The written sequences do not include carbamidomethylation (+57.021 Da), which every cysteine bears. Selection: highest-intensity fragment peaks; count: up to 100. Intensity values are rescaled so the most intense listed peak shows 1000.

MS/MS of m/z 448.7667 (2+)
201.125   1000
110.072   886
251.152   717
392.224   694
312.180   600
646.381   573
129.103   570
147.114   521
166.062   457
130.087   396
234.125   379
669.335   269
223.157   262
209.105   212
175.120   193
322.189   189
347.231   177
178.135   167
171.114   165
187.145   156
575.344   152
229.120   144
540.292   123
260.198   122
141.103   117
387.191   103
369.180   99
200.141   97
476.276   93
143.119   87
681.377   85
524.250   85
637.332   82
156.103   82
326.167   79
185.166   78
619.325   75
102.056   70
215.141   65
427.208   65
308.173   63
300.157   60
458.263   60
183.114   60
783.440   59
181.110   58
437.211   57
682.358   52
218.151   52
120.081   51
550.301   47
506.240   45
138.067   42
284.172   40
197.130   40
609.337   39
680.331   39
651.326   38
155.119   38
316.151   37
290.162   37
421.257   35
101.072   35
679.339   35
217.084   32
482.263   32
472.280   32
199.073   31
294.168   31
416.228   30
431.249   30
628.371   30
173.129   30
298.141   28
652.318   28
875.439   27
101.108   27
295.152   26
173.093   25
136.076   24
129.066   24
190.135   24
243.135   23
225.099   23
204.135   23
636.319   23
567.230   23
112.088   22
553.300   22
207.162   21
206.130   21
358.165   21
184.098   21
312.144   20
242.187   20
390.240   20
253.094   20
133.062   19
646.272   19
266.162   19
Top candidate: LHAVESLK
Assignment confidence: 99%
Modified residues: none
Elemental formula: C40H69N11O12
Bonds covered: 7 of 7
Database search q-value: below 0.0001
Organism: Candida albicans
Measured neutral mass: 895.519 Da
Residues the ladder does not order: none
Annotation:
  101.108 imm(K)
  102.056 imm(E)
  110.072 imm(H)
  129.103 y1-18
  130.087 y1-17
  143.119 int AV-28
  147.114 y1
  171.114 int AV
  173.129 int SL-28
  181.110 int HA-28
  183.114 int SL-18
  199.073 int ES-18
  201.125 int SL
  209.105 int HA
  217.084 int ES
  223.157 a2
  242.187 y2-18
  251.152 b2
  260.198 y2
  298.141 int VES-18
  300.157 int AVE
  308.173 int HAV
  316.151 int VES
  322.189 b3
  347.231 y3
  387.191 int AVES
  392.224 y7^2+
  421.257 b4
  458.263 y4-18
  476.276 y4
  550.301 b5
  575.344 y5
  609.337 a6
  619.325 b6-18
  628.371 y6-18
  637.332 b6
  646.381 y6
  783.440 y7
Likely interfering peptide: DIEIDHR (2+), giving y1 175.120, b2 229.120, y2 312.180, b3 358.165, y3 427.208, y4 540.292, y5 669.335

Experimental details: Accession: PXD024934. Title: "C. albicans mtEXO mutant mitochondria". The sample analysed here came from Candida albicans. Experimental condition: material: isolated mitochondria; extract: FASP trypsin digest. The protease here was trypsin. These are HCD spectra acquired on LTQ Orbitrap Elite.